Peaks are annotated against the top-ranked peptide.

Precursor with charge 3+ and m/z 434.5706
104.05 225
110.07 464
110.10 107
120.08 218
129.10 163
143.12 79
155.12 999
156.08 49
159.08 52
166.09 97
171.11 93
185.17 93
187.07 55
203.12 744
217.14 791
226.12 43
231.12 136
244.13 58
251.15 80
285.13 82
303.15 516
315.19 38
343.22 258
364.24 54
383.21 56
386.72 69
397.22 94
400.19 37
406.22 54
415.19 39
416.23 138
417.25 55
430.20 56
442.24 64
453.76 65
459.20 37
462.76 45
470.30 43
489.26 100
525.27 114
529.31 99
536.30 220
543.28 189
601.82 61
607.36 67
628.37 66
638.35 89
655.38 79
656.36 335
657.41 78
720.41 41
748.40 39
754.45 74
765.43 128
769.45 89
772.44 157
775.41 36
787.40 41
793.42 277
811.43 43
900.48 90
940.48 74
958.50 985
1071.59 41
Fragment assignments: 166.09: y1 +F, 303.15: y2 +H, 416.23: y3 +I, 529.31: y4 +L, 657.41: y5 +K, 772.44: y6 +D, 386.72: y6²⁺, 958.50: y8 +GE, 1071.59: y9 +I, 536.30: y9²⁺, 601.82: y10²⁺ +M, 231.12: b2 +VM, 285.13: y2-H2O, 442.24: y7-H2O²⁺, 940.48: y8-H2O, 383.21: b4-H2O, 203.12: a2, 143.12: internal-IG-CO, 159.08: internal-GE-CO, 171.11: internal-IG, 187.07: internal-GE, 244.13: internal-DK, 251.15: internal-IH, 364.24: internal-LIH, 415.19: internal-IGED, 430.20: internal-GEDK, 470.30: internal-DKLI, 104.05: Imm-M, 110.07: Imm-H, 120.08: Imm-F
Peptide call: VMIGEDKLIHF, probability 0.99
Matched intensity: 52%
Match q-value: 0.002
Source protein: T-complex protein 1 subunit beta (CCT2, P78371)
Protein's organism: Homo sapiens
Observed mass: 1300.690 Da

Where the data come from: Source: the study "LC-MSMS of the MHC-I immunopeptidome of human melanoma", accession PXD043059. The origin of the sample is Homo sapiens. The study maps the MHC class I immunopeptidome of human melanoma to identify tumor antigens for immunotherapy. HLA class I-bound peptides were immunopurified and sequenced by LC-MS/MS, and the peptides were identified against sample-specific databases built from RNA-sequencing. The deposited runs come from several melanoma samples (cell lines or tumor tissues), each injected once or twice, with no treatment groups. Conditions of this sample: extract: MHC class I immunoprecipitated peptides. The workflow contained no protease digestion step. The data come from orbitrap.